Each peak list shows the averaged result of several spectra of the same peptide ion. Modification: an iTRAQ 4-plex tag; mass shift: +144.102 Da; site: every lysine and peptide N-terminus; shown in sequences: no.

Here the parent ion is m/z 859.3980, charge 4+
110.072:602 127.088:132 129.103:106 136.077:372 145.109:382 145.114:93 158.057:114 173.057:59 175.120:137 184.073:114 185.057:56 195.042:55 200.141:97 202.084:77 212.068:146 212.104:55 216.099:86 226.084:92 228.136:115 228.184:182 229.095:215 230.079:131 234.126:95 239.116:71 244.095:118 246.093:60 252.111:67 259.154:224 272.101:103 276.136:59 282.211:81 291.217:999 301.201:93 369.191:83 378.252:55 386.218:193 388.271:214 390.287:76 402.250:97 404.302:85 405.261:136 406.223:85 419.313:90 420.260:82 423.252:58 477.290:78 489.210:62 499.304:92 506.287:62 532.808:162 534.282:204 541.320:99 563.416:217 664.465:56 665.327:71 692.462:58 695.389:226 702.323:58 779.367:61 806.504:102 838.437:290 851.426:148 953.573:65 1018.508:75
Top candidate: NFQMNAEDDDNNRGDINMDQFNEKK, probability 90%
Molecular formula: C133[13C]9H220N41[15N]3O51S2; Monoisotopic mass: 3433.5629 Da; Bonds covered: 11 of 24
Peak identities: 145.109 -> intact tag | 259.154 -> b1 | 282.211 -> y2++ | 291.217 -> y1 | 406.223 -> b2 | 477.290 -> y5++ | 506.287 -> a3 | 532.808 -> y6-NH3++ | 534.282 -> b3 | 541.320 -> y6++ | 563.416 -> y2 | 665.327 -> b4 | 692.462 -> y3 | 779.367 -> b5 | 806.504 -> y4 | 953.573 -> y5

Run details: The sample analysed here came from Plasmodium falciparum. Fragmentation by HCD.